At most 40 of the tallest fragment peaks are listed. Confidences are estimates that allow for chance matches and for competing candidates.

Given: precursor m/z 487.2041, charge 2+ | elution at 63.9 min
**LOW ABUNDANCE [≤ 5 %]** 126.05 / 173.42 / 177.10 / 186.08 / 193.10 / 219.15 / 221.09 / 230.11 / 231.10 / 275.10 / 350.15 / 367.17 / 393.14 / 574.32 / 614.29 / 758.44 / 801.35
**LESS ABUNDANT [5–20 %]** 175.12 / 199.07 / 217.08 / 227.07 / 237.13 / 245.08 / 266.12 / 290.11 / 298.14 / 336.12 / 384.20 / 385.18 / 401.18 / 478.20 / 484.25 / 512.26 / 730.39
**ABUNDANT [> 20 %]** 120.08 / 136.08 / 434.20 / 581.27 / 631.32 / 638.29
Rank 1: DGYGFGSDR (firm, 99%)
Mods: none | Formula: C41H56N12O16 | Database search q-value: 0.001 | Cleavage: one end was not made by the enzyme
Marked peaks:
m/z 175.12: y1
m/z 434.20: y4
m/z 581.27: y5
m/z 638.29: y6
m/z 801.35: y7
m/z 401.18: y7++
m/z 336.12: b3
m/z 393.14: b4
m/z 478.20: precursor-H2O++
m/z 193.10: internal GY-CO
m/z 221.09: internal GY
m/z 120.08: imm(F)
m/z 136.08: imm(Y)

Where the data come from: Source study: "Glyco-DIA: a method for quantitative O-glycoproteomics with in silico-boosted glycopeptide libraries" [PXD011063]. Sample from Homo sapiens. Sample conditions: material: serum; depletion: top 12 abundant proteins depleted; extract: Jacalin lectin enrichment (T/Tn glycopeptides), high-pH fractionated. Enzymatic digestion was performed using trypsin. The fragmentation method was HCD, and the measurements were made on Orbitrap Fusion.